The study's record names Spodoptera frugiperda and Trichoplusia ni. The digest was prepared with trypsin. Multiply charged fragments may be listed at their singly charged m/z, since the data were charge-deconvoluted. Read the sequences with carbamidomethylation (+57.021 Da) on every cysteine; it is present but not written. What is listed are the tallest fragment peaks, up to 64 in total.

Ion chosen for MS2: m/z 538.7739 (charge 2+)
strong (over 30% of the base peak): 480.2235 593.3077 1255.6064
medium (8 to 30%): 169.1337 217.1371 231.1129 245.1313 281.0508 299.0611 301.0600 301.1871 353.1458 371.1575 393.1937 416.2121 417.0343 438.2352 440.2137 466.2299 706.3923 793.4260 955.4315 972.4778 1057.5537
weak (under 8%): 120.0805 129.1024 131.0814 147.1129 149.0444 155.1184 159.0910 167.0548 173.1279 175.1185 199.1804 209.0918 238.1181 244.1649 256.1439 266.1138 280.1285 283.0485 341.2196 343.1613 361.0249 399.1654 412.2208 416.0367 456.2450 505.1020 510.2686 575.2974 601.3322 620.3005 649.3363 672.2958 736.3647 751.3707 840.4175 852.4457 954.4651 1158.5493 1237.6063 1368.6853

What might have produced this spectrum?
[Gln->pyro-Glu]-QTASILSMSR
Assignment confidence: 0.99

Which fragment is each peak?
- 175.12: y1
- 266.11: b3-H2O
- 343.16: a4
- 353.15: b4-H2O
- 371.16: b4
- 393.19: y3
- 466.23: b5-H2O
- 480.22: y4
- 575.30: y5-H2O
- 593.31: y5
- 706.39: y6
- 793.43: y7